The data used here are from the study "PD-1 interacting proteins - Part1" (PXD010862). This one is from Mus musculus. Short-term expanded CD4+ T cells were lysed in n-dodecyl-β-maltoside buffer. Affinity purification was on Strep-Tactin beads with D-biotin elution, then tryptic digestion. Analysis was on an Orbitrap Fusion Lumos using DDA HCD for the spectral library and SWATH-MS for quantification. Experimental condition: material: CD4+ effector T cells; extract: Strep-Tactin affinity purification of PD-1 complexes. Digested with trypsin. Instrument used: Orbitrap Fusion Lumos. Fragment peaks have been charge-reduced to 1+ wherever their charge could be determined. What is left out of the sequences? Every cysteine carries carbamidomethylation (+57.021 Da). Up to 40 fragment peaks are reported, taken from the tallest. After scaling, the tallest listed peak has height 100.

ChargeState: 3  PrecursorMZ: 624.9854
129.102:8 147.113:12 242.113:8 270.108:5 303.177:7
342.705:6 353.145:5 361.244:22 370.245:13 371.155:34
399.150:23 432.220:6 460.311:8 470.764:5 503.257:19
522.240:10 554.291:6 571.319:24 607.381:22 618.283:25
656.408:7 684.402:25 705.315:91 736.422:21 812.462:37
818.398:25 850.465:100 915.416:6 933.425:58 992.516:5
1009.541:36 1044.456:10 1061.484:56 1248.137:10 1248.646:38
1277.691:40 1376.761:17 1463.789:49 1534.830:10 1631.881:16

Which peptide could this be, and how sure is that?
KQISNLQQS[Formyl]ISDAEQR
Posterior probability: 0.90

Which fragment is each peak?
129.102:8 [n/a] 147.113:12 [n/a] 242.113:8 [n/a] 270.108:5 [n/a] 303.177:7 [y2]
342.705:6 [b6^2+] 353.145:5 [n/a] 361.244:22 [n/a] 370.245:13 [b3] 371.155:34 [n/a]
399.150:23 [n/a] 432.220:6 [y3] 460.311:8 [n/a] 470.764:5 [b8^2+] 503.257:19 [y4]
522.240:10 [y9-H2O^2+] 554.291:6 [b5-NH3] 571.319:24 [b5] 607.381:22 [n/a] 618.283:25 [y5]
656.408:7 [a6] 684.402:25 [b6] 705.315:91 [y6] 736.422:21 [n/a] 812.462:37 [b7]
818.398:25 [y7] 850.465:100 [n/a] 915.416:6 [y8-H2O] 933.425:58 [y8] 992.516:5 [n/a]
1009.541:36 [n/a] 1044.456:10 [y9-NH3] 1061.484:56 [y9] 1248.137:10 [n/a] 1248.646:38 [n/a]
1277.691:40 [n/a] 1376.761:17 [n/a] 1463.789:49 [n/a] 1534.830:10 [n/a] 1631.881:16 [n/a]